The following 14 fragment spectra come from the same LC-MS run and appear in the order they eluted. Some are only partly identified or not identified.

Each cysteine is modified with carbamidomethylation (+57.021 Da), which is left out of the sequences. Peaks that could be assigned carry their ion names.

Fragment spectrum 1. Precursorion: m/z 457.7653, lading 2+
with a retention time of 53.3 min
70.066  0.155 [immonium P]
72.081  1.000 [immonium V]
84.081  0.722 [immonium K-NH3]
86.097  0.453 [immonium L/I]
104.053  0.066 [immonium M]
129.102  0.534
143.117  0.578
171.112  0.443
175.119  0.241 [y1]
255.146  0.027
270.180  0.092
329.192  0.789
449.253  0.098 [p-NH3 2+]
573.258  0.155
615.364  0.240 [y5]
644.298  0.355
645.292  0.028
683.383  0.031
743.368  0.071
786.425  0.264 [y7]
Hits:
* KGNPLMVR: 80%
Neutral mass: 913.516 Da
Another precursor seems to contribute: GLVAEDPGR, 2+, precursor 457.24. Ions: b2 171.11, b3 270.18, y3 329.19, y6 644.30, y7 743.37

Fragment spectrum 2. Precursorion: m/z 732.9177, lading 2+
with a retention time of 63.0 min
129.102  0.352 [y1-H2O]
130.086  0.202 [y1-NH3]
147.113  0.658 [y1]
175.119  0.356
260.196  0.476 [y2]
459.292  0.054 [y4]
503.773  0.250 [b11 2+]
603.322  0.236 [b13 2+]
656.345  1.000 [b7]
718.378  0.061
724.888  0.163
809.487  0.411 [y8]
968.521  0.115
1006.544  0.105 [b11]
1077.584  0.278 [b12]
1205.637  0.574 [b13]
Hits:
* SRAVAGNPPGVAQIK: 90%
Formula: C63H109N21O19
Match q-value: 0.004
Neutral mass: 1463.821 Da

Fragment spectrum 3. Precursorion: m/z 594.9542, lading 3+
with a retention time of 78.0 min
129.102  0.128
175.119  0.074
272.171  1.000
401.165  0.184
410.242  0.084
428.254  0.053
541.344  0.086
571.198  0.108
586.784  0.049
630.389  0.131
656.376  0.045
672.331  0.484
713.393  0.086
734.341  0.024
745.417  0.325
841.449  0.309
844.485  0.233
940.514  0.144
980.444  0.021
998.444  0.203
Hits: no peptide assigned
Neutral mass: 1781.841 Da

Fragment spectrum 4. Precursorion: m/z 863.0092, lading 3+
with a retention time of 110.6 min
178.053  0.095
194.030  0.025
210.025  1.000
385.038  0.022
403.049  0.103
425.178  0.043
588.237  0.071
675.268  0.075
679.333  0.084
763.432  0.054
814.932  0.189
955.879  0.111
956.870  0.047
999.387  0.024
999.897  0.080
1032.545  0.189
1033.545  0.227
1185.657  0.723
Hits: no peptide assigned
Neutral mass: 2586.006 Da

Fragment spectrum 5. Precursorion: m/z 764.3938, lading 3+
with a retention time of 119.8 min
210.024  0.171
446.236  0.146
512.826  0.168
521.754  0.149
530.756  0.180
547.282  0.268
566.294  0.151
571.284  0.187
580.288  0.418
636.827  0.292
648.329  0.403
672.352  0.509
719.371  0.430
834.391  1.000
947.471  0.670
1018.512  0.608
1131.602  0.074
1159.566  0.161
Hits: unassigned
Neutral mass: 2290.160 Da

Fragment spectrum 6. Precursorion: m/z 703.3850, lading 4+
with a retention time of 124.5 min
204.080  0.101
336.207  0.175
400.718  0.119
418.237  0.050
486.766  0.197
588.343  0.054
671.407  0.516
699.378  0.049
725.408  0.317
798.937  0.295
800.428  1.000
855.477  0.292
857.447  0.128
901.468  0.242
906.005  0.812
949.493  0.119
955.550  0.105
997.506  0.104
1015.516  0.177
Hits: unknown
Neutral mass: 2809.511 Da

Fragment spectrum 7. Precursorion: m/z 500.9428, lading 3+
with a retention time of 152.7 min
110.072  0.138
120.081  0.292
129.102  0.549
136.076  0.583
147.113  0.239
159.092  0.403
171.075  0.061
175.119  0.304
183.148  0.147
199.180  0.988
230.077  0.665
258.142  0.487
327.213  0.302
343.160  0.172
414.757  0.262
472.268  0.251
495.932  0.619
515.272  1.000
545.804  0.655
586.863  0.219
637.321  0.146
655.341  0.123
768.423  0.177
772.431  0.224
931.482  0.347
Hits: unknown
Neutral mass: 1499.807 Da

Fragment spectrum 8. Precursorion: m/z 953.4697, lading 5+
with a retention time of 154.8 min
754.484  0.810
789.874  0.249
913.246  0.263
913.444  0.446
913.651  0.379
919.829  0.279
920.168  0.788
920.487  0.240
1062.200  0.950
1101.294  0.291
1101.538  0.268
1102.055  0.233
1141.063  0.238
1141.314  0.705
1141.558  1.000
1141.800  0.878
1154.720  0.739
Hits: unidentified
Neutral mass: 4762.312 Da

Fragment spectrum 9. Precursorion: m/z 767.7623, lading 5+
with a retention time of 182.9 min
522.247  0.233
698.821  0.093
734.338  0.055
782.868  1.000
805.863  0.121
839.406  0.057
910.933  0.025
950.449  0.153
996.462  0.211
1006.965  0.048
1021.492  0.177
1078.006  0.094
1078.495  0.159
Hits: unassigned
Neutral mass: 3833.775 Da

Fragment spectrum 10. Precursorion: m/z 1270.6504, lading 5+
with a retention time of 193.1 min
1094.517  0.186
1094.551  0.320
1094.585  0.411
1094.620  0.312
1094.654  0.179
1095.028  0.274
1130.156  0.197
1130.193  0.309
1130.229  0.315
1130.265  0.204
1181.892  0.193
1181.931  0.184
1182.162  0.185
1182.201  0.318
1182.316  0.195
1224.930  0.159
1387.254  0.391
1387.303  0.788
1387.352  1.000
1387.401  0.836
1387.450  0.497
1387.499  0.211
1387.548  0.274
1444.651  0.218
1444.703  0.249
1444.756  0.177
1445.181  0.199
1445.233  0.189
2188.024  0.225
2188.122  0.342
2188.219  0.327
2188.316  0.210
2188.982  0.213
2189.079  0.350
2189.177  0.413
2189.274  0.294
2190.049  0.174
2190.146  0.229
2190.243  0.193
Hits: none found
Neutral mass: 6348.216 Da

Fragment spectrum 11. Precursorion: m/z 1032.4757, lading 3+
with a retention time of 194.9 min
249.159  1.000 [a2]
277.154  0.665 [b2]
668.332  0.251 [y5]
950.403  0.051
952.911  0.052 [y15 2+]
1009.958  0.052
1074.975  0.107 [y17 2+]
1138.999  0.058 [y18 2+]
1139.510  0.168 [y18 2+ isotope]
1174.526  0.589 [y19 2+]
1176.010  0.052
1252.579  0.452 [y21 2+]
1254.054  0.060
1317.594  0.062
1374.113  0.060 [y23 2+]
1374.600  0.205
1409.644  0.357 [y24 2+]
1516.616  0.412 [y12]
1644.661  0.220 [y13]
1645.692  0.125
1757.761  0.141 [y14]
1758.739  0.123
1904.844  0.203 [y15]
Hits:
* IYANEGVAQMLFLQSDEECEVSYKDR at M+1: 90%
Formula: C133H204N34O47S2
Neutral mass: 3094.405 Da (M+1 peak)

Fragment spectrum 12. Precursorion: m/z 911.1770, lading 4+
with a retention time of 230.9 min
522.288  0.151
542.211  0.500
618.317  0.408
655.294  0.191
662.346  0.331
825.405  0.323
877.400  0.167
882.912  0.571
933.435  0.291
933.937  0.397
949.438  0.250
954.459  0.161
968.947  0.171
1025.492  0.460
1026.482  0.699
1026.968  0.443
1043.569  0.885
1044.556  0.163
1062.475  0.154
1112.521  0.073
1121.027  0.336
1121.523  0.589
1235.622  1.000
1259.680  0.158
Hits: unidentified
Neutral mass: 3640.679 Da

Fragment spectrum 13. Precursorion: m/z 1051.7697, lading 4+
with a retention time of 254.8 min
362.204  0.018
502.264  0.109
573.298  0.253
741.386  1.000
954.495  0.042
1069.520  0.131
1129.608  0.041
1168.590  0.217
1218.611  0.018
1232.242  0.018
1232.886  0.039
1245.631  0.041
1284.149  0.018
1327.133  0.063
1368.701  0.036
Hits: unknown
Neutral mass: 4203.050 Da

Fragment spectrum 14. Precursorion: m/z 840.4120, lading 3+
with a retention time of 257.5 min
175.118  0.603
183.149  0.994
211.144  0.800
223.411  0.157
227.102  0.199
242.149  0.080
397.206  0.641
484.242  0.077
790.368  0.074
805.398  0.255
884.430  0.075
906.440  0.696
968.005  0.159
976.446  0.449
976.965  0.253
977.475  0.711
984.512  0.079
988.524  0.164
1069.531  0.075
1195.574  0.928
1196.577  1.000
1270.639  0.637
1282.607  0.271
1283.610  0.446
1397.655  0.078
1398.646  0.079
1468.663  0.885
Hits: not identified
Neutral mass: 2518.214 Da

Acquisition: Material from Pseudomonas putida KT2440 was analysed. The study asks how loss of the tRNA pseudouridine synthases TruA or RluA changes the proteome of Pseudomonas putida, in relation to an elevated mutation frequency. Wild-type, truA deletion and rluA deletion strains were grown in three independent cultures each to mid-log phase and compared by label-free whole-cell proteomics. Digestion was done with trypsin. The instrument in this experiment was LTQ Orbitrap XL.